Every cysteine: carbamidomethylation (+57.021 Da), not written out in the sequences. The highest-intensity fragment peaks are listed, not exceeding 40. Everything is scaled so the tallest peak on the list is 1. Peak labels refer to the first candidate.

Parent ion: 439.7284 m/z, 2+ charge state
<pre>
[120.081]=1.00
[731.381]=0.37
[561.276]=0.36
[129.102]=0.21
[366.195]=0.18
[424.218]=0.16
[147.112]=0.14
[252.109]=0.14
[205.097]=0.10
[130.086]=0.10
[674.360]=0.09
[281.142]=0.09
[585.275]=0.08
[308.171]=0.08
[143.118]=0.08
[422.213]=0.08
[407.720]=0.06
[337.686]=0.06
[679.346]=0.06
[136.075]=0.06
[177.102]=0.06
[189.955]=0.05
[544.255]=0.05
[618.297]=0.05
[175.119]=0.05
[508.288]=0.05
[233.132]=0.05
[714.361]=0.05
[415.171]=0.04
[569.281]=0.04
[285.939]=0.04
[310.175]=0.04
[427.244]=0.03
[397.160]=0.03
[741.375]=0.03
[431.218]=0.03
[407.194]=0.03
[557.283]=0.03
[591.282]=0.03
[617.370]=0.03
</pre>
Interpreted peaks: imm. F at 120.08, y1-18 at 129.10, y1-17 at 130.09, imm. Y at 136.08, y1 at 147.11, a2 at 177.10, b2 at 205.10, internal HN at 252.11, y4(2+) at 281.14, internal GIH at 308.17, y2 at 310.18, y5(2+) at 337.69, y6(2+) at 366.20, y3-17 at 407.19, internal HNY at 415.17, internal GIHN at 422.21, y3 at 424.22, p-17(2+) at 431.22, y4-17 at 544.26, y4 at 561.28, b5 at 569.28, y5 at 674.36, y6-17 at 714.36, y6 at 731.38
Rank 1: FGIHNYK, 99%
Chemical formula: C42H59N11O10; Matched intensity: 82%; Protein: Protein kinase C epsilon type (PRKCE, Q02156); Taxon: Homo sapiens; Residues whose order the peaks leave open: none

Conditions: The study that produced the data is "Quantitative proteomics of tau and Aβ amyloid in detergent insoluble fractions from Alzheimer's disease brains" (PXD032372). This sample is of Homo sapiens origin. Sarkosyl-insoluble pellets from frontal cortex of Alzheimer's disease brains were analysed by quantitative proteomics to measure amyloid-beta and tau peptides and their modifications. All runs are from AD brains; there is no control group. Recorded for this sample: material: frontal cortex; clinical group: Alzheimer's disease. Proteins were cut into peptides with trypsin. Spectra from Orbitrap Eclipse, fragmentation method HCD.